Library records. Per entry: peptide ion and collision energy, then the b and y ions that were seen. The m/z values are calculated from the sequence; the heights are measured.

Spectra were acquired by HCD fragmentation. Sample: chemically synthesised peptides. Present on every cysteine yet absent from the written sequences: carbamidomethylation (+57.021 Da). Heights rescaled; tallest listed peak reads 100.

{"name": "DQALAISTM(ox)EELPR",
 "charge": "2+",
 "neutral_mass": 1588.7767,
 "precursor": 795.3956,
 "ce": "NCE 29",
 "peakList": [[175.119, 4, "y1+"], [244.093, 67, "b2+"], [272.172, 30, "y2+"], [315.130, 100, "b3+"], [385.256, 11, "y3+"], [428.214, 19, "b4+"], [489.732, 2, "y8++"], [499.251, 33, "b5+"], [514.298, 7, "y4+"], [612.335, 7, "b6+"], [643.341, 6, "y5+"], [699.367, 2, "b7+"], [790.376, 6, "y6+"], [891.424, 16, "y7+"], [978.456, 69, "y8+"], [1091.540, 42, "y9+"], [1162.577, 50, "y10+"], [1275.661, 16, "y11+"], [1346.698, 8, "y12+"]]}

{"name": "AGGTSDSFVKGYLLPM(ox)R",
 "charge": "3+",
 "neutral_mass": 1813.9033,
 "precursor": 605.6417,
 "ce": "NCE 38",
 "peakList": [[129.066, 87, "b2+"], [175.119, 40, "y1+"], [186.087, 31, "b3+"], [210.107, 13, "y3++"], [287.135, 10, "b4+"], [419.207, 95, "y3+"], [497.281, 21, "y8++"], [532.291, 40, "y4+"], [645.375, 40, "y5+"], [663.866, 15, "y11++"], [721.379, 14, "y12++"], [764.895, 13, "y13++"], [808.439, 19, "y6+"], [815.419, 4, "y14++"], [843.930, 5, "y15++"], [865.460, 100, "y7+"], [872.440, 9, "y16++"], [993.555, 44, "y8+"], [1007.479, 3, "b11+"], [1092.623, 17, "y9+"]]}

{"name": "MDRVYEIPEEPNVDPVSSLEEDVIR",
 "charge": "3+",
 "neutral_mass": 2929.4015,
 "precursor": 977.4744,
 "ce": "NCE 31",
 "peakList": [[175.119, 10, "y1+"], [288.203, 7, "y2+"], [387.271, 9, "y3+"], [403.176, 3, "b3+"], [502.298, 7, "y4+"], [622.330, 20, "y11++"], [631.341, 9, "y5+"], [665.308, 5, "b5+"], [760.384, 23, "y6+"], [786.872, 3, "b13++"], [794.350, 52, "b6+"], [834.926, 16, "y15++"], [873.468, 13, "y7+"], [907.434, 100, "b7+"], [942.446, 4, "b16++"], [960.500, 23, "y8+"], [1012.495, 8, "y18++"], [1047.532, 51, "y9+"], [1133.530, 17, "b9+"], [1146.600, 8, "y10+"], [1150.541, 3, "b20++"], [1243.653, 88, "y11+"], [1262.572, 55, "b10+"], [1358.680, 35, "y12+"], [1457.748, 3, "y13+"], [1473.668, 4, "b12+"], [1668.844, 8, "y15+"], [1687.763, 9, "b14+"]]}

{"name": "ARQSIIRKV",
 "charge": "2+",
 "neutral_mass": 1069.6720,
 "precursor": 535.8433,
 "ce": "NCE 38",
 "peakList": [[118.086, 21, "y1+"], [228.146, 42, "b2+"], [413.256, 61, "b7++"], [477.304, 100, "b8++"], [556.320, 52, "b5+"], [669.404, 71, "b6+"], [715.482, 88, "y6+"], [843.541, 89, "y7+"]]}

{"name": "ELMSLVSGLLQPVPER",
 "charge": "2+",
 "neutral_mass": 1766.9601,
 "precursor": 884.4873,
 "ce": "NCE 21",
 "peakList": [[175.119, 23, "y1+"], [401.214, 72, "y3+"], [597.336, 100, "y5+"], [673.359, 24, "b6+"], [725.394, 51, "y6+"], [838.478, 44, "y7+"], [930.496, 29, "b9+"], [1008.584, 50, "y9+"], [1043.581, 24, "b10+"], [1095.616, 61, "y10+"], [1171.639, 40, "b11+"]]}

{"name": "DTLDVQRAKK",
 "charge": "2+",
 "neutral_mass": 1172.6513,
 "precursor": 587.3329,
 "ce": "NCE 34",
 "peakList": [[147.113, 49, "y1+"], [217.082, 60, "b2+"], [275.208, 19, "y2+"], [365.240, 28, "y6++"], [422.754, 20, "y7++"], [445.193, 26, "b4+"], [479.296, 50, "y8++"], [529.819, 49, "y9++"], [630.405, 34, "y5+"], [729.473, 70, "y6+"], [844.500, 100, "y7+"], [899.458, 18, "b8+"], [957.584, 45, "y8+"], [1027.553, 49, "b9+"]]}